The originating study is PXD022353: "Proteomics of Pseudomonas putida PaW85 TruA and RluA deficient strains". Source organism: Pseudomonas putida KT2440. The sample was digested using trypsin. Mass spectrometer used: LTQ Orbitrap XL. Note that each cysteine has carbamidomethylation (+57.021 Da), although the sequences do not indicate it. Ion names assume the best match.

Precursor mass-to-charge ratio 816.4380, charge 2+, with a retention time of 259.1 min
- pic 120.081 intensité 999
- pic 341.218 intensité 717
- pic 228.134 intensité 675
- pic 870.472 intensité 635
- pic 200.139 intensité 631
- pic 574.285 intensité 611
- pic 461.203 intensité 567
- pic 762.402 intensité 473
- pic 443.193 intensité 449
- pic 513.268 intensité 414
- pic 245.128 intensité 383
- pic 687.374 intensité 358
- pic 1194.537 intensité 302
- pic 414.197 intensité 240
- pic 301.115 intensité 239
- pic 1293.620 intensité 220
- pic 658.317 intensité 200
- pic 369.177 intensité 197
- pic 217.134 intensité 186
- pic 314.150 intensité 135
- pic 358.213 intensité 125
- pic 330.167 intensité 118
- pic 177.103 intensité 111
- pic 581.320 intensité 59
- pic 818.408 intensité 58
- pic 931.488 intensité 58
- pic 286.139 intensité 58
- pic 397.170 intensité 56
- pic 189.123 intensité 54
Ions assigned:
* 120.081 = immonium F
* 189.123 = y2
* 286.139 = int. GDI
* 301.115 = b3
* 330.167 = int. SEL
* 358.213 = int. PFI
* 397.170 = b4-NH3
* 414.197 = b4
* 461.203 = int. PFSE
* 513.268 = b5
* 574.285 = int. PFSEL
* 687.374 = int. PFSELL
* 762.402 = y7
* 870.472 = b8
Call: QGDIVPFIPFSELLG
Conf.: 90%
Elemental formula: C78H118N16O22
Intensity explained: 53%
Backbone bonds with an ion: 5 of 14
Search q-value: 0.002
From protein: Molybdopterin molybdenumtransferase (moeA, Q88L14)
Organism: Pseudomonas putida
Neutral mass: 1630.861 Da